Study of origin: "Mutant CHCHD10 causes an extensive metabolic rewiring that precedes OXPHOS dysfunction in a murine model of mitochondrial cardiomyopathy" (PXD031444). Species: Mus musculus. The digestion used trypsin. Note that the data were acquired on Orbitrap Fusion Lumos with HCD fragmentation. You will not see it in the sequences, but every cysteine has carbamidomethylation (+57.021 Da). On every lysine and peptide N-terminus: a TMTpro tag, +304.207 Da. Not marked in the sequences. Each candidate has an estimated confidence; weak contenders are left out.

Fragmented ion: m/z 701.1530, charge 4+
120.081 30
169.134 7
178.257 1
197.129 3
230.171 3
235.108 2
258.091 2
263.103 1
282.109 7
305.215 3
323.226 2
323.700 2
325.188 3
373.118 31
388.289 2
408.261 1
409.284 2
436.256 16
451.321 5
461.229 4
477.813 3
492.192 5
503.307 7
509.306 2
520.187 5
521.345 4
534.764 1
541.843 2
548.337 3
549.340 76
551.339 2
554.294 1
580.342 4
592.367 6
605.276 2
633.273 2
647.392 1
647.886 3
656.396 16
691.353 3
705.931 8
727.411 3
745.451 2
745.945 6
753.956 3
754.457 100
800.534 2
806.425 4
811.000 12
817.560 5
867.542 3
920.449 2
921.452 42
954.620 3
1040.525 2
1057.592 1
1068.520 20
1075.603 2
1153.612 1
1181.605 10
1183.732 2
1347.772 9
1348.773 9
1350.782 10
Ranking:
  MIPCDFLIPVQTQHPIRK - 99%
Mods: only the fixed ones
Mass error: +3.1 ppm
Share of listed intensity explained: 86%
Bonds covered: 14 of 17
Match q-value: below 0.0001
Observed mass: 2800.583 Da
What each peak is: immonium F = 120.081 | internal-PV-CO = 169.134 | internal-PV = 197.129 | internal-DF-CO = 235.108 | internal-PC = 258.091 | internal-DF = 263.103 | tag ion = 305.215 | internal-PVQ = 325.188 | internal-PCD = 373.118 | a1 = 408.261 | y4++ = 409.284 | b1 = 436.256 | y1 = 451.321 | y5++ = 477.813 | y10+++ = 503.307 | internal-PCDF = 520.187 | a2 = 521.345 | y6++ = 541.843 | b2 = 549.340 | internal-PVQTQ = 554.294 | y7++ = 592.367 | internal-PCDFL = 633.273 | y8-H2O++ = 647.392 | y8-NH3++ = 647.886 | y8++ = 656.396 | internal-PVQTQH = 691.353 | y9++ = 705.931 | y10-H2O++ = 745.451 | y10-NH3++ = 745.945 | y10++ = 754.457 | y4-NH3 = 800.534 | b4 = 806.425 | y11++ = 811.000 | y4 = 817.560 | y12++ = 867.542 | b5 = 921.452 | y5 = 954.620 | a6 = 1040.525 | b6 = 1068.520 | a7 = 1153.612 | b7 = 1181.605 | y7 = 1183.732